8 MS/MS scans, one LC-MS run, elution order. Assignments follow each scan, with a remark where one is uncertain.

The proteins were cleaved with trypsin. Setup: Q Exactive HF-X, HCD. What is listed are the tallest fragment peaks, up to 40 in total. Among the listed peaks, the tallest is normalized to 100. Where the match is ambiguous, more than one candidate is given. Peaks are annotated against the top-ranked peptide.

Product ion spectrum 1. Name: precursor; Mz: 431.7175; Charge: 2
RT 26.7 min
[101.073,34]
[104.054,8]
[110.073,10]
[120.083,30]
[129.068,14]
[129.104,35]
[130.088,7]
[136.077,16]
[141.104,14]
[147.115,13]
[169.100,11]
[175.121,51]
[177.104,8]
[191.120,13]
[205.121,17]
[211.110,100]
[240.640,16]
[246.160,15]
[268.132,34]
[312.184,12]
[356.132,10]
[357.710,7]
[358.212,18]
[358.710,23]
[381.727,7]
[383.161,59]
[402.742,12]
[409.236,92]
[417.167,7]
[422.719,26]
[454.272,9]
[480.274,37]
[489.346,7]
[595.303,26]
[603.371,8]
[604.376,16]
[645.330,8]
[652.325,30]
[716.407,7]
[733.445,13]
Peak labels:
* 110.073 = H immonium
* 141.104 = internal-AP-CO
* 169.100 = internal-AP
* 175.121 = y1+
* 211.110 = b2+
* 240.640 = y4++
* 268.132 = b3+
* 312.184 = y2+
* 383.161 = b4+
* 409.236 = y3+
* 480.274 = y4+
* 595.303 = y5+
* 652.325 = y6+
Interpretation: IN(-nh3)GDAPHR - moderate

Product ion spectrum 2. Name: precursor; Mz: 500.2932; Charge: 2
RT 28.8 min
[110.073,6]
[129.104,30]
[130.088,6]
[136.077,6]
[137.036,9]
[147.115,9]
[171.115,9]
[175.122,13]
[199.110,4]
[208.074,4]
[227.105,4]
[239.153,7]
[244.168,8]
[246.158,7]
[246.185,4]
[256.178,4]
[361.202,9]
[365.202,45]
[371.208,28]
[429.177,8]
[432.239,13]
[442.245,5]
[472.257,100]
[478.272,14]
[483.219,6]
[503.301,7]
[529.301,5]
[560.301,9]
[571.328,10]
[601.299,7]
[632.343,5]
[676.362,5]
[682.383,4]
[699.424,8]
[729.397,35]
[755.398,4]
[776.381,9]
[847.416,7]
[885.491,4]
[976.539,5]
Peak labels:
* 129.104 = y1-H2O+
* 130.088 = y1-NH3+
* 147.115 = y1+
* 171.115 = b2+
* 365.202 = y6++
* 478.272 = b5-H2O+
* 503.301 = y4+
* 632.343 = y5+
* 729.397 = y6+
* 885.491 = y8+
Interpretation: LGVPEAERK via the M+1 peak - very high

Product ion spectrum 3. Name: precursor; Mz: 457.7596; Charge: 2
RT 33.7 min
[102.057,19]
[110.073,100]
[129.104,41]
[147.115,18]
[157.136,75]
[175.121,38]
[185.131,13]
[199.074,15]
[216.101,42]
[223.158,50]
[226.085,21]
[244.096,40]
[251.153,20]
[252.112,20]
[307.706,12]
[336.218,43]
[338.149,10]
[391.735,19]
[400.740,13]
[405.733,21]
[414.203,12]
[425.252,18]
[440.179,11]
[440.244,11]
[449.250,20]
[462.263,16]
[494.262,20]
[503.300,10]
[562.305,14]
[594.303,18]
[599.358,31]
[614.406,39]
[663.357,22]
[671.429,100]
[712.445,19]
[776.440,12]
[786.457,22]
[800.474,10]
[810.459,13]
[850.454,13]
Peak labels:
* 102.057 = E immonium
* 175.121 = y1+
* 216.101 = a2+
* 226.085 = b2-H2O+
* 244.096 = b2+
* 307.706 = y5++
* 336.218 = y6++
* 391.735 = y7-H2O++
* 400.740 = y7++
* 449.250 = parent-NH3++
* 614.406 = y5+
* 671.429 = y6+
* 800.474 = y7+
Interpretation: NEGPTLKR - high

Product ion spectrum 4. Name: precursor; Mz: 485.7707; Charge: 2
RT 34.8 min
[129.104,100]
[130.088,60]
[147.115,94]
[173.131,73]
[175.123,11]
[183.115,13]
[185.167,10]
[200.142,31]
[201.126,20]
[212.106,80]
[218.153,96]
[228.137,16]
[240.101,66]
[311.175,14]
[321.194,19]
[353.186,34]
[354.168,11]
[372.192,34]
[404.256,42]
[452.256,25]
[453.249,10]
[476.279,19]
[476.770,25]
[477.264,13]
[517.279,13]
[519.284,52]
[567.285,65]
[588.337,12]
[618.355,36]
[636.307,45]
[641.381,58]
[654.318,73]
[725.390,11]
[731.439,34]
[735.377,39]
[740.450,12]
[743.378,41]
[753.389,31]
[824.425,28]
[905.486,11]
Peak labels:
* 129.104 = y1-H2O+
* 130.088 = y1-NH3+
* 147.115 = y1+
* 200.142 = y2-H2O+
* 201.126 = y2-NH3+
* 212.106 = a2+
* 218.153 = y2+
* 240.101 = b2+
* 353.186 = b3+
* 404.256 = y4+
* 452.256 = b4+
* 519.284 = y5+
* 567.285 = b5+
* 618.355 = y6+
* 636.307 = b6-H2O+
* 654.318 = b6+
* 725.390 = a7+
* 731.439 = y7+
* 735.377 = b7-H2O+
* 753.389 = b7+
* 824.425 = b8+
Interpretation: QE(-h2o)LVDSVAK - high

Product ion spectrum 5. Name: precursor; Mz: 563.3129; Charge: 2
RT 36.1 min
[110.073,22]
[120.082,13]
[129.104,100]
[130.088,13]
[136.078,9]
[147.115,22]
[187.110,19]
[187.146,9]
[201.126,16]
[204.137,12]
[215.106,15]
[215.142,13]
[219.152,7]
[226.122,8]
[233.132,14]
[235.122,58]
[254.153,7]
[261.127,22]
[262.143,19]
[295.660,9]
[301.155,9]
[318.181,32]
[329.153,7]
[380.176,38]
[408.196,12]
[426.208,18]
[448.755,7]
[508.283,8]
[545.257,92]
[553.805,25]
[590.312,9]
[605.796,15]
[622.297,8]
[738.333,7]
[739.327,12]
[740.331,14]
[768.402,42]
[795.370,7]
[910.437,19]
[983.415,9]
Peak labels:
* 120.082 = F immonium
* 129.104 = y1-H2O+
* 130.088 = y1-NH3+
* 136.078 = Y immonium
* 147.115 = y1+
* 201.126 = a2+
* 262.143 = y2+
* 408.196 = internal-PYF
* 448.755 = y7++
* 508.283 = y4+
* 553.805 = parent-H2O++
* 622.297 = internal-PYFVD
* 768.402 = y6+
Interpretation: EVKPYFVDK via the M+1 peak - very high

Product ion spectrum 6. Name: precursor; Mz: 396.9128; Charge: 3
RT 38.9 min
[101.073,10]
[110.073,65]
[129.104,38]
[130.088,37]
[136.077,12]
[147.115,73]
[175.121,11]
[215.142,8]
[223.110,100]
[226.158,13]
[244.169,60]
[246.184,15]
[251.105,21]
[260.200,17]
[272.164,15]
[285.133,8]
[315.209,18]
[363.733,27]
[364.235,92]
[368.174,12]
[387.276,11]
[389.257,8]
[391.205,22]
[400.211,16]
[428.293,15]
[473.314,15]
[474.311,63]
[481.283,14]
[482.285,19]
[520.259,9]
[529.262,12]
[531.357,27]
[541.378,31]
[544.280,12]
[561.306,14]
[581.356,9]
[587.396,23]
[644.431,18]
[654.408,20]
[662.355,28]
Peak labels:
* 129.104 = y1-H2O+
* 130.088 = y1-NH3+
* 147.115 = y1+
* 260.200 = y2+
* 272.164 = internal-ISA
* 531.357 = y5+
* 544.280 = b5+
Interpretation: ANKETISAIIK via the M+1 peak - high

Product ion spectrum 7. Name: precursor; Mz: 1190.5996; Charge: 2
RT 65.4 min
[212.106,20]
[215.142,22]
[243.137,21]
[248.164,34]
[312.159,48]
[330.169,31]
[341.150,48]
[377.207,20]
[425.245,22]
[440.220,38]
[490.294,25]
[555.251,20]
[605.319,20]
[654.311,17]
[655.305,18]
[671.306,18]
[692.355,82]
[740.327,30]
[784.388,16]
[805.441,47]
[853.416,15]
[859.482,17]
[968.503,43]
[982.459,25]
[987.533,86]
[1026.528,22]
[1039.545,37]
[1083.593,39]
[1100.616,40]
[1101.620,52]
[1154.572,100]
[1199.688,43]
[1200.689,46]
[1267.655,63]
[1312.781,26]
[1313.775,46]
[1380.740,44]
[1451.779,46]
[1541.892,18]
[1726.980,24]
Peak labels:
* 215.142 = a2+
* 243.137 = b2+
* 248.164 = y2+
* 312.159 = b3-H2O+
* 330.169 = b3+
* 377.207 = y3+
* 425.245 = b4-H2O+
* 490.294 = y4+
* 605.319 = y5+
* 655.305 = b6-H2O+
* 692.355 = y6+
* 805.441 = y7+
* 968.503 = y8+
* 982.459 = b9-H2O+
* 1039.545 = y9+
* 1154.572 = y10+
* 1267.655 = y11+
* 1380.740 = y12+
* 1451.779 = y13+
Interpretation: ELSLN(deam)DQQALIDAYISDLETK - low / ELSLNDQ(deam)QALIDAYISDLETK - very low / ELSLNDQQ(deam)ALIDAYISDLETK - very low / ELSLNDQQALIDAYISDLETK via the M+1 peak - very low

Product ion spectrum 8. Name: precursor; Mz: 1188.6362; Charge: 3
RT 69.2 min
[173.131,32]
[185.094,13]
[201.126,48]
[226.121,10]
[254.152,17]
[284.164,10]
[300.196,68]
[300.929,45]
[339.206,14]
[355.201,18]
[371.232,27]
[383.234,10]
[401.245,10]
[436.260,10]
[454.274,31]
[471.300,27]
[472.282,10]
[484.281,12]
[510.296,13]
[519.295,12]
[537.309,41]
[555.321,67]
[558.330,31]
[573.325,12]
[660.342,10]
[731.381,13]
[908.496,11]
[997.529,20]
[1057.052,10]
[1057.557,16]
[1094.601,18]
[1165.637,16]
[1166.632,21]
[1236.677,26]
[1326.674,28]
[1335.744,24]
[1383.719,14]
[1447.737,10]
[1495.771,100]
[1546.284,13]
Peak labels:
* 173.131 = a2+
* 185.094 = internal-SP
* 201.126 = b2+
* 226.121 = internal-PGA
* 284.164 = internal-VSP
* 300.196 = b3+
* 339.206 = internal-PGAI
* 371.232 = b4+
* 454.274 = b5-H2O+
* 471.300 = y4+
* 472.282 = b5+
* 555.321 = b6-H2O+
* 558.330 = y5+
* 573.325 = b6+
* 908.496 = y8+
* 1057.052 = y20++
* 1057.557 = y20++ isotope
* 1094.601 = y10+
* 1165.637 = y11+
* 1166.632 = y11+ isotope
* 1236.677 = y12+
* 1326.674 = y25++
* 1335.744 = y13+
* 1495.771 = y29++
* 1546.284 = y30++
Interpretation: SIVATTPGAISYAAFGYIDDTIVAASVNHVSPLNK via the M+1 peak - high